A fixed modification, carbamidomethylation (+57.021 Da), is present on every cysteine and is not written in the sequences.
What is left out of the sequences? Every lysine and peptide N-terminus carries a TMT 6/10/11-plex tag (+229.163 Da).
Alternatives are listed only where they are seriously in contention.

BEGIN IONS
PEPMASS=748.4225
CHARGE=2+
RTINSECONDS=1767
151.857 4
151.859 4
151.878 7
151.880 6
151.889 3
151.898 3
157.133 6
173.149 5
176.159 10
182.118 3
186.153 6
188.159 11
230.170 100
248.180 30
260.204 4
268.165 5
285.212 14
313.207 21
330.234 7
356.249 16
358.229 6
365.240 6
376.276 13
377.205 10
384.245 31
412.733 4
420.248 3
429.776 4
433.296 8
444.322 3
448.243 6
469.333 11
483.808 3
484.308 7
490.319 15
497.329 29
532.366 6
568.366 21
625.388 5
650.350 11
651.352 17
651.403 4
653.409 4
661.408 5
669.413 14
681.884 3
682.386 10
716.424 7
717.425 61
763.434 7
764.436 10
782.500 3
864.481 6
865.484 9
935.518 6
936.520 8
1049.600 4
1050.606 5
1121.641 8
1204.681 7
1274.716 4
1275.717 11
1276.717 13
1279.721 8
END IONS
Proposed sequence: M(+15.99)ALATLCGGK [fairly confident, 90%]
Chemical formula: C58[13C]8H116N14[15N]2O18S2; Calculated monoisotopic mass: 1494.8304 Da; Mass error: +0.0 ppm; Bond coverage: 9 of 9; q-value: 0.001
Interpreted peaks: {"whole tag": 230.170, "y1": 376.276, "b1": 377.205, "b2-CH4SO": 384.245, "a2": 420.248, "y2": 433.296, "b2": 448.243, "y3": 490.319, "b3-CH4SO": 497.329, "b4-CH4SO": 568.366, "y4": 650.350, "b5-CH4SO": 669.413, "precursor-CH4SO++": 716.424, "y5": 763.434, "b6-CH4SO": 782.500, "y6": 864.481, "y7": 935.518}

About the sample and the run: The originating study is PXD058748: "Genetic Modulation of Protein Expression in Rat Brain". The sample comes from Rattus norvegicus. Sample conditions: material: whole brain. The protease used was trypsin. Precursors were fragmented using HCD; instrument: Orbitrap Fusion.